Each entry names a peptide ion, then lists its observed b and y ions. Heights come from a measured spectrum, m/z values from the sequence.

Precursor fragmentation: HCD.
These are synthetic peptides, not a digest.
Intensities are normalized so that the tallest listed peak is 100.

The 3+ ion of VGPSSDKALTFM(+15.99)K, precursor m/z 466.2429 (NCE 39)
1) 147.113=74.0 = y1
2) 157.097=100.0 = b2
3) 254.150=1.5 = b3
4) 271.636=1.9 = y4++
5) 294.148=92.0 = y2
6) 328.178=1.4 = y5++
7) 427.744=7.8 = y7++
8) 441.217=44.7 = y3
9) 485.257=7.0 = y8++
10) 528.773=9.1 = y9++
11) 542.264=62.8 = y4
12) 572.289=36.0 = y10++
13) 620.816=6.4 = y11++
14) 649.326=10.8 = y12++
15) 655.348=27.8 = y5
16) 726.385=28.5 = y6
17) 742.373=3.3 = b8
18) 854.480=7.1 = y7
19) 969.507=5.5 = y8
20) 1056.539=5.3 = y9
21) 1143.571=8.3 = y10

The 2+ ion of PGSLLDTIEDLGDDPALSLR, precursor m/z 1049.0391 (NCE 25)
1) 175.119=19.7 = y1
2) 242.114=17.3 = b3
3) 288.203=8.3 = y2
4) 355.198=30.8 = b4
5) 375.235=36.0 = y3
6) 468.282=41.5 = b5
7) 488.319=11.5 = y4
8) 583.309=32.6 = b6
9) 656.409=100.0 = y6
10) 684.356=24.7 = b7
11) 771.436=31.4 = y7
12) 797.440=35.9 = b8
13) 871.944=7.4 = y16++
14) 886.463=16.3 = y8
15) 926.483=17.4 = b9
16) 928.486=7.9 = y17++
17) 943.484=90.6 = y9
18) 1041.510=26.7 = b10
19) 1056.568=31.7 = y10
20) 1154.594=23.9 = b11
21) 1171.595=33.4 = y11
22) 1211.615=8.0 = b12
23) 1300.638=65.0 = y12
24) 1326.642=11.7 = b13
25) 1413.722=24.9 = y13
26) 1441.669=19.2 = b14
27) 1514.770=22.0 = y14
28) 1629.797=29.6 = y15
29) 1742.881=13.9 = y16

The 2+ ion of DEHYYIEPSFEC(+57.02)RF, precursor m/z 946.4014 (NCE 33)
1) 166.086=0.7 = y1
2) 245.077=0.9 = b2
3) 322.187=1.7 = y2
4) 382.136=100.0 = b3
5) 482.218=12.5 = y3
6) 545.199=40.3 = b4
7) 611.261=2.4 = y4
8) 708.262=23.1 = b5
9) 758.329=2.3 = y5
10) 821.346=7.4 = b6
11) 824.367=4.5 = y12++
12) 845.361=2.9 = y6
13) 888.888=0.7 = y13++
14) 942.414=56.6 = y7
15) 950.389=5.4 = b7
16) 1071.456=23.9 = y8
17) 1184.541=21.5 = y9
18) 1347.604=24.6 = y10
19) 1510.667=7.2 = y11

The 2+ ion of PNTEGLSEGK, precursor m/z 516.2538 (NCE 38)
1) 147.113=65.8 = y1
2) 204.134=96.4 = y2
3) 212.103=100.0 = b2
4) 313.151=30.0 = b3
5) 333.177=39.1 = y3
6) 420.209=96.4 = y4
7) 533.293=11.3 = y5
8) 590.314=81.4 = y6
9) 719.357=38.1 = y7
10) 820.405=60.5 = y8
11) 934.448=69.6 = y9